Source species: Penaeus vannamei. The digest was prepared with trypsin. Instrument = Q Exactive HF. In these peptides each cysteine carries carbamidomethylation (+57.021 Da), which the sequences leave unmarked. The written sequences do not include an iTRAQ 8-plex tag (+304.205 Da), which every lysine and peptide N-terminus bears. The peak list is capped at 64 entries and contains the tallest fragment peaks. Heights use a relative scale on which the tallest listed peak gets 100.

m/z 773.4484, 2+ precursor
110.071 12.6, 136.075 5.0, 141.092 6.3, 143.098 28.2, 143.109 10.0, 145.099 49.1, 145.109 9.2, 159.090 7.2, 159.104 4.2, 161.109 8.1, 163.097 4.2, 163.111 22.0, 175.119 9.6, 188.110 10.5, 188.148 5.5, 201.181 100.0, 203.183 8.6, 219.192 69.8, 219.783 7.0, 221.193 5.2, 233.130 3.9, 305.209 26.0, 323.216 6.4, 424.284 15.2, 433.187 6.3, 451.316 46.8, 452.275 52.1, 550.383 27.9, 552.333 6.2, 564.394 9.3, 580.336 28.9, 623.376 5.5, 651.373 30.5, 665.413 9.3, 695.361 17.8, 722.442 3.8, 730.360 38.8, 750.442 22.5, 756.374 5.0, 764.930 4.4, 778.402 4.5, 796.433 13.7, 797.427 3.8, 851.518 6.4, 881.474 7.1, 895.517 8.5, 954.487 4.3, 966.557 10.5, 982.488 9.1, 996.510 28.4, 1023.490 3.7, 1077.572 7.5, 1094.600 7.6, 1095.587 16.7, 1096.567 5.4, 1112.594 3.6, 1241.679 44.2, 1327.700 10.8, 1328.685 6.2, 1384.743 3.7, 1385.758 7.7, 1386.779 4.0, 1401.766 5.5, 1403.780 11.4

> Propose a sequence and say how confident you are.
1. FQAVMDVK	99%

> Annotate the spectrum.
tag ion = 305.209; a1 = 424.284; y1 = 451.316; b1 = 452.275; y2 = 550.383; b2 = 580.336; a3 = 623.376; b3 = 651.373; y3 = 665.413; a4 = 722.442; b4 = 750.442; p-NH3++ = 764.930; b5 = 881.474; y5 = 895.517; y6 = 966.557; b6 = 996.510; b7-H2O = 1077.572; y7 = 1094.600; b7 = 1095.587

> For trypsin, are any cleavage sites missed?
It has none.

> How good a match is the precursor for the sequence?
Calculated m/z: 773.4496; error: -1.5 ppm.

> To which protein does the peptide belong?
SHSP domain-containing protein (C7M84_020785, A0A3R7QA51), residues 85 to 92; the same sequence is also encoded elsewhere (other genes: 1).

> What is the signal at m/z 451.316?
You are looking at y1 at m/z 451.316, which corresponds to the last residue (K), charge 1+.